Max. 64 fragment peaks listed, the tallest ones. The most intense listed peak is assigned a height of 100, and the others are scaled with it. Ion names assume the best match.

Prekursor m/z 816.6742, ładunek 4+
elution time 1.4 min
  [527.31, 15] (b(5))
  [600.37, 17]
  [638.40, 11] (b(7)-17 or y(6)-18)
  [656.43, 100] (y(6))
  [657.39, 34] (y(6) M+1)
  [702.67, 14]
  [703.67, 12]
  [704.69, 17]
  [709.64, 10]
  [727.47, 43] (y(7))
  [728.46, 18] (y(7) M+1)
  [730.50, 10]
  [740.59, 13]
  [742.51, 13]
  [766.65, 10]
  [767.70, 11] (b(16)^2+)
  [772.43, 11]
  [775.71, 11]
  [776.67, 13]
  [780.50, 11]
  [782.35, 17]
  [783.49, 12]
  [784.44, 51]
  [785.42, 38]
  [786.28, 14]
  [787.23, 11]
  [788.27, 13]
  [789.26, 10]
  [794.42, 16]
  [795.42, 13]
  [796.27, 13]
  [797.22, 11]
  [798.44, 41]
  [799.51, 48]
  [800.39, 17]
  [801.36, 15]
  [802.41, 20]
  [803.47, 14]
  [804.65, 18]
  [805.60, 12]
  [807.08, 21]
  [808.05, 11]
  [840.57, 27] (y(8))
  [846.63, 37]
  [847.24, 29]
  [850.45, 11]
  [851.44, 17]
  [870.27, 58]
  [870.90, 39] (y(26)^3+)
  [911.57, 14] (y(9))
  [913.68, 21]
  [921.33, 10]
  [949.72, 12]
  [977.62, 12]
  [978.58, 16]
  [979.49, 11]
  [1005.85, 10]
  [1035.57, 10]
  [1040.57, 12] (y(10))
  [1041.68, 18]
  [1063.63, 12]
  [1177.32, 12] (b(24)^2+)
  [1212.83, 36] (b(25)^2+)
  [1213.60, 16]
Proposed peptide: VVNTLGAPIDGKGPVDNDGFSAVEAIAPGVIDR
Probability: 0.90
PTMs: none | Calculated monoisotopic mass: 3262.6834 Da | Mass error: -4.8 ppm | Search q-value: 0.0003 | Residues the ladder does not order: V1-L5, G6-A7, P8-D16, N17-V23, P28-R33

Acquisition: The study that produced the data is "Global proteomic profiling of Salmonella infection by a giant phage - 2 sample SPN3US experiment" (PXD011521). Proteins were cut into peptides with trypsin. The mass spectrometer was LTQ Orbitrap Velos. Low-resolution MS/MS; allow 0.5 m/z on fragment masses.